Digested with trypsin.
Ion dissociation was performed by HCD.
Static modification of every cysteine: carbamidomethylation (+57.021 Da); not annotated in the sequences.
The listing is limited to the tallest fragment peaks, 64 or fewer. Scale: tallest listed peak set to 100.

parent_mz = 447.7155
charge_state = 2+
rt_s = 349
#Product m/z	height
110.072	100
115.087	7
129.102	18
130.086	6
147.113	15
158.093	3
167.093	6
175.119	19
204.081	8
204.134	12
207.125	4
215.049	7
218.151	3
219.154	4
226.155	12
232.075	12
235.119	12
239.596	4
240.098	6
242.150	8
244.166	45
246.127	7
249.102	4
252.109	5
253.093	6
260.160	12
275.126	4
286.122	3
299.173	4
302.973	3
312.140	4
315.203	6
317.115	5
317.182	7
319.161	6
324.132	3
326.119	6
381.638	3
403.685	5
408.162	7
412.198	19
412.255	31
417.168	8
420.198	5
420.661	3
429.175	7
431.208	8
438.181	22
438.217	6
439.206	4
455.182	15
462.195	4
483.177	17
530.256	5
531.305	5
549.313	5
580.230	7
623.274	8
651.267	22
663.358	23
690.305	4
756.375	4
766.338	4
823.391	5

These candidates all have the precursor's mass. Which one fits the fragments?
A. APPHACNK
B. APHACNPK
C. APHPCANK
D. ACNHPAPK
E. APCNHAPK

D
b and y ions that find a matching peak: 3 for A, 5 for B, 3 for C, 12 for D and 7 for E.

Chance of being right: 99%
Peak labels:
- imm(H), 110.072
- y1-H2O, 129.102
- y1-NH3, 130.086
- y1, 147.113
- a2, 204.081
- int. HP-CO, 207.125
- y2-H2O, 226.155
- b2, 232.075
- int. HP, 235.119
- y2, 244.166
- int. NH, 252.109
- y3, 315.203
- y7-NH3(2+), 403.685
- y7(2+), 412.198
- y4, 412.255
- int. NHPA, 420.198
- precursor-NH3(2+), 439.206
- a4, 455.182
- b4, 483.177
- y5, 549.313
- b5, 580.230
- a6, 623.274
- b6, 651.267
- y6, 663.358
- y7, 823.391